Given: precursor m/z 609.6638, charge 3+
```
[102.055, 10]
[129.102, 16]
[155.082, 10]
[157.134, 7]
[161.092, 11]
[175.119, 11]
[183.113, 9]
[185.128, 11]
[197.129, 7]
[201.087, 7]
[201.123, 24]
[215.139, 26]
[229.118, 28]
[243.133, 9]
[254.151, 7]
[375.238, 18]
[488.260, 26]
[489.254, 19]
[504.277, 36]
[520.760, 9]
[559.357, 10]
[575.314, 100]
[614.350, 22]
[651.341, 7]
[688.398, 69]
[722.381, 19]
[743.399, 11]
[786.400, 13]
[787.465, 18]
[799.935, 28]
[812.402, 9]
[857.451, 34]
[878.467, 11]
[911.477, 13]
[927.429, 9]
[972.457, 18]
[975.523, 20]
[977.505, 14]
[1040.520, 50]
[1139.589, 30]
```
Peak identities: 575.314 (y5); 688.398 (y6); 1040.520 (b9); 504.277 (y4); 857.451 (y15^2+); 1139.589 (b10); 229.118 (b2); 799.935 (y14^2+); 215.139 (internal EL-28); 201.123 (a2); 787.465 (y7); 375.238 (y3); 911.477 (b8); 175.119 (y1); 185.128 (internal LA); 743.399 (y13^2+); 102.055 (imm(E)); 520.760 (b9^2+); 243.133 (internal EL); 157.134 (internal LA-28); 201.087 (internal AE)
Peptide: IDLNRPMAEVLAELSR
Reliability: very high
Monoisotopic mass: 1825.9720 Da; Mass error: -1.3 ppm; Share of listed intensity explained: 68%; Cleavages seen: 10 of 15; Order not fixed by the main ion series: N4-A8, L14-S15

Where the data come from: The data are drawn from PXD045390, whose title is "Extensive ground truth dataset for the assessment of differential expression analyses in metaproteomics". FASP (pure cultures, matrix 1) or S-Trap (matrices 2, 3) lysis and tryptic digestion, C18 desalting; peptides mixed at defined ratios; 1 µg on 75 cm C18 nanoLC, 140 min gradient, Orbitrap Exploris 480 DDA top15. Digestion enzyme: trypsin. Measured on Orbitrap Exploris 480 (HCD).